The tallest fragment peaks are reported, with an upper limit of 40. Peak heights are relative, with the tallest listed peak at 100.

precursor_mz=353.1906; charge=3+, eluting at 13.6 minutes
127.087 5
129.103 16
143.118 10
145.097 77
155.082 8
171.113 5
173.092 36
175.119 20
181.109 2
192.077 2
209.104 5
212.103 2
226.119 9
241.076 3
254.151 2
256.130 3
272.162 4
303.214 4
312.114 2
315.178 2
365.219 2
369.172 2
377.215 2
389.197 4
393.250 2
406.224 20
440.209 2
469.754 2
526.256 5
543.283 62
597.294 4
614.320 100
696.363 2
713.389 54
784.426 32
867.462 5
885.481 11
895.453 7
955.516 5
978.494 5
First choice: TATAVAHCKR
Conf.: 99%
Elemental formula: C43H76N16O13S
Theoretical neutral mass: 1056.5498 Da
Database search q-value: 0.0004
Order not shown by the fragments: T1-A2
Annotated peaks:
internal-AV-CO 143.118
a(2) 145.097
b(2)-H2O 155.082
internal-AV 171.113
b(2) 173.092
y(1) 175.119
internal-AH-CO 181.109
internal-AH 209.104
internal-HC 241.076
internal-TAV-H2O 254.151
b(3)-H2O 256.130
internal-TAV 272.162
y(2) 303.214
internal-AHC 312.114
b(8)-H2O++ 369.172
y(3)-NH3 389.197
y(3) 406.224
internal-AHCK 440.209
y(9)-H2O++ 469.754
y(4)-NH3 526.256
y(4) 543.283
y(5)-NH3 597.294
y(5) 614.320
y(6)-NH3 696.363
y(6) 713.389
y(7) 784.426
y(8)-H2O 867.462
y(8) 885.481

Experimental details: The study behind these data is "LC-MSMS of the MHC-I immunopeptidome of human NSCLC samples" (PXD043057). The material is from Homo sapiens. No protease digestion was performed before the peptides were measured. Tandem mass spectra were obtained on orbitrap.